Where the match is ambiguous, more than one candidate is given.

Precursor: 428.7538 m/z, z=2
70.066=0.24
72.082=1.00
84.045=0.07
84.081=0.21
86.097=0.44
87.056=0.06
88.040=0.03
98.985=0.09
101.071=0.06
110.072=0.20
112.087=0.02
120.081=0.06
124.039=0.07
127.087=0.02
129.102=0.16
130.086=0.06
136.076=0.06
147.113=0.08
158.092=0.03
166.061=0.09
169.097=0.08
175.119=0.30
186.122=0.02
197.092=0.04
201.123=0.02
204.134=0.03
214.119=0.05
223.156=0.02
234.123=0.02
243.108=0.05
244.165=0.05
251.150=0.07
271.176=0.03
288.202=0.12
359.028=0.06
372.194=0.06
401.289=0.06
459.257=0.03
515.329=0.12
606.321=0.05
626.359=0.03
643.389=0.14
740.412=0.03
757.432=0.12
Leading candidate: VNQNIIR (almost certain)
Formula: C36H65N13O11; Calculated mass: 855.4926 Da; Explained intensity: 60%; Backbone bonds with an ion: 6 of 6; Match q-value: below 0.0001; Precursor neutral mass: 855.493 Da; Residues the ladder does not order: none
Assigned peaks:
m/z 175.119: y1
m/z 288.202: y2
m/z 401.289: y3
m/z 515.329: y4
m/z 643.389: y5
m/z 757.432: y6
m/z 214.119: b2
m/z 158.092: y1-NH3
m/z 271.176: y2-NH3
m/z 626.359: y5-NH3
m/z 740.412: y6-NH3
m/z 197.092: b2-NH3
m/z 186.122: a2
m/z 243.108: internal NQ
m/z 72.082: imm V
m/z 84.045: imm Q-NH3
m/z 86.097: imm L/I
m/z 87.056: imm N
m/z 101.071: imm Q
m/z 112.087: imm R-NH3

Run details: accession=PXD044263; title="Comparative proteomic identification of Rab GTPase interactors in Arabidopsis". Organism of origin: Arabidopsis thaliana. Conditions of this sample: strain: Col-0; material: roots; treatment: naphthyl acetic acid; dose: 5 µM; time: 3 days after treatment (17 days growth); medium: 0.3x Murashige and Skoog, 1% sucrose, liquid; extract: anti-GFP co-immunoprecipitation of crosslinked microsomes. Protein cleavage by trypsin. MS instrument: Q Exactive.